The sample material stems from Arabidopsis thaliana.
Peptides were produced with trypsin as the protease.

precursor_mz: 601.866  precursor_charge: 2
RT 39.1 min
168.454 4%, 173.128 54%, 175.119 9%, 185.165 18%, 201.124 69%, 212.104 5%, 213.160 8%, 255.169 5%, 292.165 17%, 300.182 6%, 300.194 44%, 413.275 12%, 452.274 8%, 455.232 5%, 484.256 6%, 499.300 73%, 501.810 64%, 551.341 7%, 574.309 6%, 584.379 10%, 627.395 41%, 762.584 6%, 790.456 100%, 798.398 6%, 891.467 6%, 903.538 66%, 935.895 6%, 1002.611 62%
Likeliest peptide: TVVIYKPVQR
ID confidence: 99%
Modifications: none
Formula: C56H95N15O14
Calculated mass: 1201.7183 Da
Backbone bonds with an ion: 7 of 9
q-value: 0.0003
Taxon: Arabidopsis thaliana
Peak assignments: 173.128 (a2) | 175.119 (y1) | 185.165 (internal VI-CO) | 201.124 (b2) | 213.160 (internal VI) | 292.165 (internal YK) | 300.194 (b3) | 413.275 (b4) | 452.274 (y7 2+) | 499.300 (y4) | 501.810 (y8 2+) | 551.341 (y9 2+) | 627.395 (y5) | 790.456 (y6) | 903.538 (y7) | 1002.611 (y8)